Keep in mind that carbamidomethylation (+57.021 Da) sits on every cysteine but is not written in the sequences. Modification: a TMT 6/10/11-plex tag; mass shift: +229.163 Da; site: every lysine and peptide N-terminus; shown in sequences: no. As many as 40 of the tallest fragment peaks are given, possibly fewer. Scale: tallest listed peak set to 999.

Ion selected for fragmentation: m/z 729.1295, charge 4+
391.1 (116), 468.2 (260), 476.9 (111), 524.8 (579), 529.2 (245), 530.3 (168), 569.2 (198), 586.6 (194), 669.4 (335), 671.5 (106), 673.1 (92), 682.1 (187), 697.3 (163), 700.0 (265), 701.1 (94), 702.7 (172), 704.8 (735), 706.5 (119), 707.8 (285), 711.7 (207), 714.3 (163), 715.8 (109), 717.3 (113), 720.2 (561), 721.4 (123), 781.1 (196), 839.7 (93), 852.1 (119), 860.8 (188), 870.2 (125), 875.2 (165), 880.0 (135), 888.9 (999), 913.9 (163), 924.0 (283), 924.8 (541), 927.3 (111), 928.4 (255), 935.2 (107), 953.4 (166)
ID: TGMYVATLAGSQS(ph)PKPLMVHMR, 90% / TGMYVATLAGS(ph)QSPKPLMVHMR, 10%
These differ only in where the modification sits.
Chemical formula: C119[13C]8H212N31[15N]2O36PS3
Calculated monoisotopic mass: 2912.4882 Da
Precursor error: +0.3 ppm
Share of listed intensity explained: 35%
Bond coverage: 7 of 21
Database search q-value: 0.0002
Species: Mus musculus
Precursor neutral mass: 2912.489 Da
Order taken from the database: T1-Y4, A6-T7, G10-S13, P14-L17, M18-R22
Assignments (top candidate): y5 673.1; y9++ 669.4; y13++ 888.9; y14++ 924.8; b4 682.1; b5 781.1; b7 953.4; p-H3PO4++++ 704.8

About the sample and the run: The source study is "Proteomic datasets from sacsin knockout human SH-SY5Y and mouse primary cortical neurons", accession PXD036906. organism=Mus musculus. Proteolytic enzyme: trypsin. The experiment used CID for fragmentation. Low-resolution MS/MS; allow 0.5 m/z on fragment masses.